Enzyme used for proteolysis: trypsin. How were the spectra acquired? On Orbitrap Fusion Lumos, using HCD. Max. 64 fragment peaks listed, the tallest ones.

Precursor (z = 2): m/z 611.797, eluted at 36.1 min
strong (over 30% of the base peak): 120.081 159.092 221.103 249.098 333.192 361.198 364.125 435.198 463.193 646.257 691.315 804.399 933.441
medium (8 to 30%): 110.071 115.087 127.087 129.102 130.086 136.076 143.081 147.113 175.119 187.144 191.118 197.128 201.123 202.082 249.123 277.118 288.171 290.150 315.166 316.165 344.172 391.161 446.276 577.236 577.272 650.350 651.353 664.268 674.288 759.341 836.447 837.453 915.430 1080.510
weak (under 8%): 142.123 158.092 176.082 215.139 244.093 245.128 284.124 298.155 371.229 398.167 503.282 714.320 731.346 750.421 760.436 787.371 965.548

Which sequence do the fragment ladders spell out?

Precursor neutral mass is 1221.579 Da (m/z 611.797, charge state 2+).

y ladder (C-terminus first), start = water + proton (19.018):
y1 175.119: +156.101 = R
y2 361.198: +186.079 = W
y4 577.272: +216.074 = a mass that would fit C + L/I, or D + T, or E + S
y5 691.315: +114.043 = N
y6 804.399: +113.084 = L/I
y7 933.441: +129.042 = E
y8 1080.510: +147.069 = F
From the last y ion to the intact peptide (MH+): 142.08 = a gap consistent with A + A

b ions: N-terminus first, starting mass one proton (1.007):
b2 143.081: +142.074 = a gap consistent with A + A
b3 290.150: +147.069 = F

Putting the steps together: {142.074}FELN{216.074}WR. This is not a full sequence. Mass does not tell L from I, so L stands for either.

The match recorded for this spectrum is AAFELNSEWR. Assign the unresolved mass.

142.074: AA, 142.074 by calculation
216.074: SE, 216.075 by calculation
Its calculated mass is 1221.578 Da, and the precursor gives 1221.579.

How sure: confident, 99%
Peak annotations: 175.119: y1 | 361.198: y2 | 577.272: y4 | 691.315: y5 | 804.399: y6 | 933.441: y7 | 1080.510: y8 | 143.081: b2 | 290.150: b3 | 158.092: y1-NH3 | 344.172: y2-NH3 | 674.288: y5-NH3 | 787.371: y6-NH3 | 915.430: y7-H2O | 115.087: a2 | 315.166: internal-LNS | 120.081: F immonium | 159.092: W immonium